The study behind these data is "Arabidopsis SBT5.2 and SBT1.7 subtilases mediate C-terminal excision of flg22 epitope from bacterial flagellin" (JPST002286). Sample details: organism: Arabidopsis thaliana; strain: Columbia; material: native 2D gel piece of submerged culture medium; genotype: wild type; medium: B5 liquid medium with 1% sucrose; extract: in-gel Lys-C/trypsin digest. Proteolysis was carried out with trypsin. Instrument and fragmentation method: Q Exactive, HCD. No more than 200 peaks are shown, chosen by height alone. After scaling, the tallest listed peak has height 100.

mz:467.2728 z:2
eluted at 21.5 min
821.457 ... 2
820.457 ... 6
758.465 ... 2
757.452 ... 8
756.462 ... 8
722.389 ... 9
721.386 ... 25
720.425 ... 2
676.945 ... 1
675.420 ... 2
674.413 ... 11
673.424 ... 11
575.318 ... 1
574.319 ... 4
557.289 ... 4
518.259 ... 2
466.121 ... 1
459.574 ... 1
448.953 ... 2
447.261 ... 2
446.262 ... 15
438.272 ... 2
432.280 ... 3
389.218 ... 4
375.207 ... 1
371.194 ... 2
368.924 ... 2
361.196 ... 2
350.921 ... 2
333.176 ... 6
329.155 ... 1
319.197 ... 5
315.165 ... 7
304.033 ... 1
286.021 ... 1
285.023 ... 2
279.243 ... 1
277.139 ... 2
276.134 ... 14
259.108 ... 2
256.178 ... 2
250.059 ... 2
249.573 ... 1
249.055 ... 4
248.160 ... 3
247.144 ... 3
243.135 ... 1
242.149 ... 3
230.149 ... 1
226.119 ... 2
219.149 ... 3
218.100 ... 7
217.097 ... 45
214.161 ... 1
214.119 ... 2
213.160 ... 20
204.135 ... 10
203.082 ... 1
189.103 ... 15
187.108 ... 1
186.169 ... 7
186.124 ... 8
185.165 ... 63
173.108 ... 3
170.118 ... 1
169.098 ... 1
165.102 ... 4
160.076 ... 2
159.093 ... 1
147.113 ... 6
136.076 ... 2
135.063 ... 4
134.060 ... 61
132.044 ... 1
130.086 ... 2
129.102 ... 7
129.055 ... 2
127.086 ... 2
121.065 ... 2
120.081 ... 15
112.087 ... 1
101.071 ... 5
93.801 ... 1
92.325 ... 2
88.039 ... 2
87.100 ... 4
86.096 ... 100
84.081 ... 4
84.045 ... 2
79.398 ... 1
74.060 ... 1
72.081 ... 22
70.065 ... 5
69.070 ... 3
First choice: IVFQLEGK (0.99)
Modifications: none
Monoisotopic mass: 932.5331 Da
Share of listed intensity explained: 60%
Bonds covered: 7 of 7
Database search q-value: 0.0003
Measured neutral mass: 932.531 Da
Ions assigned: imm V at 72.081; imm E-H2O at 84.045; imm K-NH3 at 84.081; imm L/I at 86.096; imm L/I 13C at 87.100; imm Q at 101.071; imm F at 120.081; y1-H2O at 129.102; y1-NH3 at 130.086; y1 at 147.113; a2 at 185.165; y2-H2O at 186.124; a2 13C at 186.169; y2-NH3 at 187.108; y2 at 204.135; b2 at 213.160; b2 13C at 214.161; int. VF-CO at 219.149; int. QL at 242.149; int. LE at 243.135; int. VF at 247.144; int. FQ at 276.134; int. FQ 13C at 277.139; y3-H2O at 315.165; y3 at 333.176; y6 2+ at 361.196; int. QLE at 371.194; int. FQL at 389.218; y4 at 446.262; y4 13C at 447.261; int. FQLE at 518.259; y5-NH3 at 557.289; y5 at 574.319; y5 13C at 575.318; y6 at 721.386; y6 13C at 722.389; y7 at 820.457; y7 13C at 821.457